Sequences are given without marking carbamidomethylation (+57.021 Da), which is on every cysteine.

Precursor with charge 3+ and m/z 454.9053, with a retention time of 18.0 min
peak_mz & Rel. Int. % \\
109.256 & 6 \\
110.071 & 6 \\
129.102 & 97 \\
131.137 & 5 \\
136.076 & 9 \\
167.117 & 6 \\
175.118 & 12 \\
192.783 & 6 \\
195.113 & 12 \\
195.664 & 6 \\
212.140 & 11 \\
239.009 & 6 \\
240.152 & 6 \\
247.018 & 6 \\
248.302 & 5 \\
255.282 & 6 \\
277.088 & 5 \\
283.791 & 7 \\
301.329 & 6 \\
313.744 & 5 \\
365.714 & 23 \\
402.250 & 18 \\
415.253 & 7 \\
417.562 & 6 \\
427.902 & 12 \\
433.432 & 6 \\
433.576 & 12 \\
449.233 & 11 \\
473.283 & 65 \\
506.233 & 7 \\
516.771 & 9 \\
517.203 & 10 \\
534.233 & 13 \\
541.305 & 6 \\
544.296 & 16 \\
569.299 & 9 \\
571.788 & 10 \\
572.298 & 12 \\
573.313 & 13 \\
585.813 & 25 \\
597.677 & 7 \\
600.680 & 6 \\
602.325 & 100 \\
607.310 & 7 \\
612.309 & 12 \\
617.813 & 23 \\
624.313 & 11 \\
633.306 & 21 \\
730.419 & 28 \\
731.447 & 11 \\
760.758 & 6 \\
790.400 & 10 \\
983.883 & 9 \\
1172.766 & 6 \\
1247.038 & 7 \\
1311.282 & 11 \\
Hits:
- KM(+15.99)EEVKEANIR [99%]
Modified residues: oxidation on M2; Chemical formula: C56H99N17O20S; Theoretical neutral mass: 1361.6973 Da; Mass error: -2.4 ppm; Intensity explained: 50%; Backbone bonds with an ion: 8 of 10; Protein match: Poly [ADP-ribose] polymerase 1 (PARP1, P09874); Position in protein: 442-452; Species: Homo sapiens; Stretches of unproven order: N9-I10
Ions assigned: 175.118 (y1); 212.140 (b2-CH4SO); 277.088 (internal-M(+15.99)E); 365.714 (y6++); 402.250 (y3); 415.253 (y7++); 433.576 (precursor-CH4SO+++); 449.233 (precursor-NH3+++); 473.283 (y4); 506.233 (a4); 517.203 (b4-NH3); 534.233 (b4); 544.296 (y9++); 569.299 (b5-CH4SO); 585.813 (y10-CH4SO++); 602.325 (y5); 617.813 (y10++); 730.419 (y6)

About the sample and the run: Species: Homo sapiens. Protease for the digest: trypsin. Fragmentation was done with HCD.